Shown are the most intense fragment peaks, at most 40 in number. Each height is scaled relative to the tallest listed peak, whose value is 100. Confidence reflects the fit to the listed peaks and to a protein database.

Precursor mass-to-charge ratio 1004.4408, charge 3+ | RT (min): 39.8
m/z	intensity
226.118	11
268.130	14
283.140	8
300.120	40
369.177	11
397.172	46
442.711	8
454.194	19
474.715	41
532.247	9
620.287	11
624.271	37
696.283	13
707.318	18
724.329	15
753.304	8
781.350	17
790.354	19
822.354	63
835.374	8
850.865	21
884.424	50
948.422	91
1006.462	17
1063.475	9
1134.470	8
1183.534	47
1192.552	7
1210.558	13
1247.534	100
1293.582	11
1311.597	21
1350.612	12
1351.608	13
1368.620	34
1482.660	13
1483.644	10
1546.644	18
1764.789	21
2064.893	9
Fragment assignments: internal PQ = 226.12; b(3) = 268.13; internal GPQ = 283.14; internal P[Oxidation]GE = 300.12; internal TGPP[Oxidation] = 369.18; internal PP[Oxidation]GE = 397.17; y(10)^2 = 474.72; y(13)^2 = 624.27; b(9) = 724.33; b(10) = 781.35; y(17)-CH4SO^2 = 790.35; y(17)^2 = 822.35; y(18)^2 = 850.87; y(10)-CH4SO = 884.42; y(10) = 948.42; b(12) = 1006.46; b(13) = 1063.48; y(13)-CH4SO = 1183.53; b(14) = 1210.56; y(13) = 1247.53; b(15)-H2O = 1293.58; b(15) = 1311.60; b(16)-H2O = 1350.61; b(16)-H2O+i = 1351.61; b(16) = 1368.62; y(16) = 1546.64; b(20) = 1764.79
Call: GPP[Oxidation]GPAGSSGPQGFTGPP[Oxidation]GEP[Oxidation]GEAGASGP[Oxidation]M[Oxidation]GP[Oxidation]R
Est. probability: 0.35
Alternatives: none
Measured neutral mass: 3010.301 Da

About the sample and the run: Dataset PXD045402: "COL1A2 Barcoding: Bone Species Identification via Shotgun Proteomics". Sample details: material: bone; organism: Xiphias gladius (swordfish); extract: EDTA-decalcified, heat-gelatinized collagen, trypsin digest. The protease here was trypsin. Acquisition: HCD on Q Exactive.